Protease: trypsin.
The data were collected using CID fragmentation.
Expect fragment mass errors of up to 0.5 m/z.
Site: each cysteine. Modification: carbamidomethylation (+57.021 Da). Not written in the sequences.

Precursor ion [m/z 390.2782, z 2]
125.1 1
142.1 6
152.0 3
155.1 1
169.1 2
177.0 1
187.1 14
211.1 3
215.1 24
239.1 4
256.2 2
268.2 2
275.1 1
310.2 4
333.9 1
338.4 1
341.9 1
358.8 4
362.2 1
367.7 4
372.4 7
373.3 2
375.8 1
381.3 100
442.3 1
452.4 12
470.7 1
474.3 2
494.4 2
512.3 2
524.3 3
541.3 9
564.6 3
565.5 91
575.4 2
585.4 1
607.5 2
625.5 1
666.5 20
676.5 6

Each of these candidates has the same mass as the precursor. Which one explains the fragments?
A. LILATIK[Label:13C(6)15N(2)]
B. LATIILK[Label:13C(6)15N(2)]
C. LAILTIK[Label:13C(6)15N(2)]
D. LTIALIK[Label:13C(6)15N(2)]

Option D: LTIALIK[Label:13C(6)15N(2)]. How many b and y ions match? 6 for A, 8 for B, 6 for C and 10 for D.

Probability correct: 99%
Fragment annotation: 187.1 is a_2 | 215.1 is b_2 | 310.2 is b_3-H2O | 452.4 is y_4 | 494.4 is b_5-H2O | 565.5 is y_5 | 666.5 is y_6